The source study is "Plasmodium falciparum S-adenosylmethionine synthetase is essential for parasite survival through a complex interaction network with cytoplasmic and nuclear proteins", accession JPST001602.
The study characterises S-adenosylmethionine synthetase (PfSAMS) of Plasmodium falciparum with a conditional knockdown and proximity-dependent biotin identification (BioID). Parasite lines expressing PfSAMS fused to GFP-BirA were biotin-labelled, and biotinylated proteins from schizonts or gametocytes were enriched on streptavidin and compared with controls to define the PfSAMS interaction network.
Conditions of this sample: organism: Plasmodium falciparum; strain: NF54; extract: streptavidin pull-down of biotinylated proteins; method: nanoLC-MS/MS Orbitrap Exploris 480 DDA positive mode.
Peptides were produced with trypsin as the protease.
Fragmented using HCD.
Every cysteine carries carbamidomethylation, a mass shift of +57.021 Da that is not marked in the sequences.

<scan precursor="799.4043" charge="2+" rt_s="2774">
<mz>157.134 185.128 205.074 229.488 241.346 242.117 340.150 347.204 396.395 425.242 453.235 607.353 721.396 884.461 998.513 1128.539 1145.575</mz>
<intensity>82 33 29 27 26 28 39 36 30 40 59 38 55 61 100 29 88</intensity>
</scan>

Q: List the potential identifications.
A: [Gln->pyro-Glu]-QIDLFNYNFITAR
Certainty: almost certain, 99%

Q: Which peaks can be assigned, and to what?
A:
mz,ion
340.150,b3
347.204,y3
425.242,a4
453.235,b4
607.353,y5
721.396,y6
884.461,y7
998.513,y8
1128.539,y9-17
1145.575,y9

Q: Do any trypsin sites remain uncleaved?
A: Missed cleavages: none.

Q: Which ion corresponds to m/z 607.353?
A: m/z 607.353 is labelled y5, which refers to the last 5 residues (FITAR), charge 1+.

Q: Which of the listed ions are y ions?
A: y3, y5, y6, y7, y8 and y9.